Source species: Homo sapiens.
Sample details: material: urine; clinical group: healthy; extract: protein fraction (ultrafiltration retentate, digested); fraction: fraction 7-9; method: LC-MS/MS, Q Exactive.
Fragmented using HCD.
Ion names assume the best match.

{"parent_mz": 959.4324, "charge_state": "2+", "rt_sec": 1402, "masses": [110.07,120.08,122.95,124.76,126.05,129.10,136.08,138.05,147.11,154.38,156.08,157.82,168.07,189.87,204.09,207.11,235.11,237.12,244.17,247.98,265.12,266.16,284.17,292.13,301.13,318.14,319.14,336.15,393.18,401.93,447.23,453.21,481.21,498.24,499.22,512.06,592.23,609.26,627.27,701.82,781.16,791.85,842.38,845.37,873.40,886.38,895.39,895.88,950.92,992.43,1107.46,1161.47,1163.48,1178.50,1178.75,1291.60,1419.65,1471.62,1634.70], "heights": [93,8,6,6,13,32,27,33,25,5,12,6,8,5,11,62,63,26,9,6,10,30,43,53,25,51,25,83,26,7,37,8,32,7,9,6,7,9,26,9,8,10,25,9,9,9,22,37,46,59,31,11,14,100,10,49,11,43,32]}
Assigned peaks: 110.07 = imm(H) | 120.08 = imm(F) | 129.10 = y1-H2O | 136.08 = imm(Y) | 147.11 = y1 | 207.11 = a2 | 235.11 = b2 | 237.12 = int TY-CO | 265.12 = int TY | 266.16 = y2-H2O | 284.17 = y2 | 292.13 = int YQ | 301.13 = int YH | 318.14 = b3-H2O | 336.15 = b3 | 393.18 = int TYQ | 447.23 = y3 | 481.21 = b4-H2O | 499.22 = b4 | 609.26 = b5-H2O | 627.27 = b5 | 701.82 = y11-NH3++ | 791.85 = y12++ | 842.38 = y13++ | 886.38 = b14++ | 950.92 = precursor-NH3++ | 992.43 = y7 | 1107.46 = y8 | 1161.47 = y9-NH3 | 1178.50 = y9 | 1291.60 = y10 | 1419.65 = y11 | 1471.62 = b12 | 1634.70 = b13
Top hit: SFTYQIADC(cam)NRDYHK
Conf.: secure, 99%
Formula: C83H120N24O27S
Backbone bonds with an ion: 10 of 14
Source protein: Cubilin (CUBN, O60494)
Location: 3387-3401
Residues the ladder does not order: S1-F2, C9-D12